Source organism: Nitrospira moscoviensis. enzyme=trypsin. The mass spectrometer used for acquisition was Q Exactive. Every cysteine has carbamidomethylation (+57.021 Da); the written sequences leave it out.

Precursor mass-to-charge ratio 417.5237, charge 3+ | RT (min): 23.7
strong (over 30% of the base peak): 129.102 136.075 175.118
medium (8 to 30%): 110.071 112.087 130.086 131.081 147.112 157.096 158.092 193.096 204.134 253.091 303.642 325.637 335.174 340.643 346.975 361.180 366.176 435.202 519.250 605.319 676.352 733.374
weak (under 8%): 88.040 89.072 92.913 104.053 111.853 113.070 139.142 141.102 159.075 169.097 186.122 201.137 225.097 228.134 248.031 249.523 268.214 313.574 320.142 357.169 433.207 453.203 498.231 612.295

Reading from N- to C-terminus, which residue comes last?
The residue is lysine (K).

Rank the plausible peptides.
DHLSHYYMGK
ID confidence: 99%

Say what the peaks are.
immonium Y 136.075 | y1-H2O 129.102 | immonium H 110.071 | y1-NH3 130.086 | y2 204.134 | b2 253.091 | y3 335.174 | b3 366.176 | y1 147.112 | y2-H2O 186.122 | b4 453.203 | y4 498.231 | a1 88.040 | a2 225.097 | immonium M 104.053

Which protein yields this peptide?
Peptidase M48 domain-containing protein (NITMOv2_1069, A0A0K2G986), residues 333 to 342.

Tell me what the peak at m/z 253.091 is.
m/z 253.091 is due to b2, that is, the first 2 residues (DH), charge 1+.

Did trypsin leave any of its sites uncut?
Missed sites: 0.

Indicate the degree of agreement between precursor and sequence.
Calculation gives m/z 417.5256, hence an error of -4.6 ppm.